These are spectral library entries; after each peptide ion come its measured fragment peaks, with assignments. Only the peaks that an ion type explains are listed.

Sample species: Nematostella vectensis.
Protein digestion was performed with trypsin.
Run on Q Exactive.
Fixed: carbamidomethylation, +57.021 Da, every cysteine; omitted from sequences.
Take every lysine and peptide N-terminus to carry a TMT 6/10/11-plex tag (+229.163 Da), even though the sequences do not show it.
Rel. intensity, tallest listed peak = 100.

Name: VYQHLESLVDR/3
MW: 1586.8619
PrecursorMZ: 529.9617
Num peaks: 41
101.071 3 immonium Q
110.071 100 immonium H
112.087 3 immonium R-NH3
136.075 5 immonium Y
158.092 4 y(1)-NH3
173.128 1 internal SL-CO
175.118 31 y(1)
201.123 2 internal SL
215.138 2 internal LE-CO
223.154 3 internal HL-CO
230.169 5 whole tag
243.133 2 internal LE
251.149 3 internal HL
273.118 5 y(2)-NH3
290.145 2 y(2)
301.243 3 a(1)
312.154 4 internal LES-H2O
329.237 11 b(1)
330.164 4 internal LES
370.207 1 b(4)-H2O^2
372.186 3 y(3)-NH3
389.213 3 y(3)
464.306 2 a(2)
492.300 19 b(2)
502.297 4 y(4)
589.328 20 y(5)
592.364 10 a(3)
620.358 55 b(3)
700.359 7 y(6)-H2O
718.370 30 y(6)
729.421 12 a(4)
740.391 5 b(4)-NH3
757.416 26 b(4)
831.454 17 y(7)
842.506 2 a(5)
870.501 3 b(5)
968.512 6 y(8)
999.542 4 b(6)
1058.578 1 a(7)
1068.563 4 b(7)-H2O
1086.574 3 b(7)
Certainty: 0.99